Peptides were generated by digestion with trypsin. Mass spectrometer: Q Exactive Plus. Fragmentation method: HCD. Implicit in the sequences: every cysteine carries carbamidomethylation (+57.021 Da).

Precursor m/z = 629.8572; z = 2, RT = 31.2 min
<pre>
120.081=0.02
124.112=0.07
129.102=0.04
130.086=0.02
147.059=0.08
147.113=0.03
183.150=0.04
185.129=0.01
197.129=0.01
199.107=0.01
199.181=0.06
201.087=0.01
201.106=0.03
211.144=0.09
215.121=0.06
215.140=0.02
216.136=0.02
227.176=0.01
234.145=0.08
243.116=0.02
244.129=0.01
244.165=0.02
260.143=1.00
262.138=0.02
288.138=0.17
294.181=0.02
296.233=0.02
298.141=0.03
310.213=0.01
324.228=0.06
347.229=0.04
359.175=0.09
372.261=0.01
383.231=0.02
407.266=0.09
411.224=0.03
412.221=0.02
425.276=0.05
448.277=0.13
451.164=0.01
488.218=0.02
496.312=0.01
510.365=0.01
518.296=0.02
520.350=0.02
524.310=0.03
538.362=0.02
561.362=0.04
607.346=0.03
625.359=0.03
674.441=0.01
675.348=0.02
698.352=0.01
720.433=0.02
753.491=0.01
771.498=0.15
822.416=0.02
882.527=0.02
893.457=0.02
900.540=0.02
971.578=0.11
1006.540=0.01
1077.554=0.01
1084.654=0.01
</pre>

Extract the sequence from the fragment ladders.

Taking the precursor at m/z 629.8572 with its charge of 2+, we get a neutral mass of 1257.700 Da.

y series read C-terminus first; origin at water plus a proton (19.018):
y1 147.113: +128.095 = K
y2 234.145: +87.032 = S
y3 347.229: +113.084 = L/I
y4 448.277: +101.048 = T
y5 561.362: +113.085 = L/I
y6 674.441: +113.079 = L/I
y7 771.498: +97.057 = P
y8 900.540: +129.042 = E
y9 971.578: +71.038 = A
y10 1084.654: +113.076 = L/I
Gap between the last y ion and the whole peptide (MH+): 174.05 = a mass that would fit S + S

b series, N-terminal end first, starting from the mass of a proton (1.007):
b2 288.138: +287.131 = a gap that could be M + R, or T + W
b3 359.175: +71.037 = A
b4 488.218: +129.043 = E
b6 698.352: +210.134 = a gap that could be L/I + P

That gives <gap 174.05>LAEPLLTLSK; these steps do not settle the rest. Each L may be isoleucine.

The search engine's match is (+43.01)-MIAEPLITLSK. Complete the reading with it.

174.05 = (+43.01)-M (calculated 174.046)
Total: 1257.700 Da calculated, 1257.700 Da from the precursor.

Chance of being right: 85%
Interpreted peaks:
147.113 → y1
234.145 → y2
347.229 → y3
448.277 → y4
561.362 → y5
674.441 → y6
771.498 → y7
900.540 → y8
971.578 → y9
1084.654 → y10
288.138 → b2
359.175 → b3
488.218 → b4
698.352 → b6
129.102 → y1-H2O
130.086 → y1-NH3
216.136 → y2-H2O
753.491 → y7-H2O
882.527 → y8-H2O
147.059 → a1
260.143 → a2
183.150 → internal PL-CO
185.129 → internal IA
197.129 → internal IT-H2O
199.181 → internal LI-CO
201.087 → internal AE
211.144 → internal PL
215.140 → internal IT
227.176 → internal LI
298.141 → internal AEP
324.228 → internal PLI
411.224 → internal IAEP
425.276 → internal PLIT
538.362 → internal PLITL